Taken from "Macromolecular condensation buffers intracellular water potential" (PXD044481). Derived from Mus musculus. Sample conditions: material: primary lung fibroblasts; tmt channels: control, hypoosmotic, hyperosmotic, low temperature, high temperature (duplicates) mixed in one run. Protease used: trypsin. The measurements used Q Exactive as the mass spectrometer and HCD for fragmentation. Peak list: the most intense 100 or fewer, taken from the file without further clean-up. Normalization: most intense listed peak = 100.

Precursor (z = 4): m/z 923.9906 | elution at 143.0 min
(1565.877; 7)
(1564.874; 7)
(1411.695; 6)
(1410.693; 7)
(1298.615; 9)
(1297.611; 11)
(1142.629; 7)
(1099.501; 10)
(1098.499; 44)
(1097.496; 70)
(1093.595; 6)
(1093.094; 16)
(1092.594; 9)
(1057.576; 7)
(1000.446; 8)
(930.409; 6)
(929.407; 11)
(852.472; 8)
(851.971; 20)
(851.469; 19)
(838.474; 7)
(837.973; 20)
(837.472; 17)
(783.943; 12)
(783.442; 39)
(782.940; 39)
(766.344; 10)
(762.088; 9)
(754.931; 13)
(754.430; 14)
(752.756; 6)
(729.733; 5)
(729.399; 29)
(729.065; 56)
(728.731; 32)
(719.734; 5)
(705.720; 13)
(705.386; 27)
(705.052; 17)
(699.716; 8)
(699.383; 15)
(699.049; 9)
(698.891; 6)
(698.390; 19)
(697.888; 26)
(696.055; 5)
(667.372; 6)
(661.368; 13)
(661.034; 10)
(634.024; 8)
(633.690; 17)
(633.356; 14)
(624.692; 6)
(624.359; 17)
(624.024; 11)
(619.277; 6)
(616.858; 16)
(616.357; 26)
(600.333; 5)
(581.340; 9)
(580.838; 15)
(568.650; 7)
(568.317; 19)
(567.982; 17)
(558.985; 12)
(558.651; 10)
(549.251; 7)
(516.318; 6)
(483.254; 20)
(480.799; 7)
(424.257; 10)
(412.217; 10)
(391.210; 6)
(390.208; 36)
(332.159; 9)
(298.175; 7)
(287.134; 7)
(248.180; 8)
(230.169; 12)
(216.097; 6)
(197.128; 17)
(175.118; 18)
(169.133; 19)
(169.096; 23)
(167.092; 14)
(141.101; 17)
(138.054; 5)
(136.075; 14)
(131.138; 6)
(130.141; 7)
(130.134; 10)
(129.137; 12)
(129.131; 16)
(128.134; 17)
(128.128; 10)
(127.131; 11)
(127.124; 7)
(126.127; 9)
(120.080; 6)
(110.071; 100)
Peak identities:
y1 175.12
y3 390.21
y5 619.28
y6 766.34
y7 929.41
y8 1000.45
y9 1097.50
y9++ 549.25
y11 1297.61
y12 1410.69
b3++ 424.26
b4++ 480.80
b5++ 516.32
b6++ 580.84
b7++ 616.36
b8++ 697.89
b9++ 754.43
b10 1564.87
b10++ 782.94
b11++ 851.47
b11+++ 567.98
b12+++ 600.33
b13+++ 633.36
b15+++ 705.05
b16++ 1092.59
b16+++ 728.73
int. PA-CO 141.10
int. PA 169.10
int. PV-CO 169.13
int. PV 197.13
int. TN 216.10
int. TNA 287.13
int. PVT 298.18
int. PAY 332.16
int. GHPV 391.21
int. PVTN 412.22
int. PVTNA 483.25
H immonium 110.07
F immonium 120.08
Y immonium 136.08
tag ion 230.17
tag reporter 126.13
tag reporter 127.12
tag reporter 127.13
tag reporter 128.13
tag reporter 128.13
tag reporter 129.13
tag reporter 129.14
tag reporter 130.13
tag reporter 130.14
tag reporter 131.14
b11+++ M+1 568.32
b11+++ M+2 568.65
b6++ M+1 581.34
b7++ M+1 616.86
b13+++ M+1 633.69
b13+++ M+2 634.02
b8++ M+1 698.39
b8++ M+2 698.89
b15+++ M+1 705.39
b15+++ M+2 705.72
b16+++ M+1 729.07
b16+++ M+2 729.40
b16+++ M+3 729.73
b9++ M+1 754.93
b10++ M+1 783.44
b10++ M+2 783.94
b11++ M+1 851.97
b11++ M+2 852.47
y7 M+1 930.41
b16++ M+1 1093.09
b16++ M+2 1093.60
y9 M+1 1098.50
y9 M+2 1099.50
y11 M+1 1298.62
y12 M+1 1411.70
b10 M+1 1565.88
Assignment: [TMT6plex]-MK[TMT6plex]EIAEAYLGHPVTNAVITVPAYFNDSQR
Confidence: very high, 99%
Mods: a TMT 6/10/11-plex tag on the N-terminus and a TMT 6/10/11-plex tag on K2; Theoretical neutral mass: 3691.9438 Da; Explained intensity: 85%; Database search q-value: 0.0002; Residues whose order the peaks leave open: M1-E3, T14-N15, T19-V20, N25-D26, S27-Q28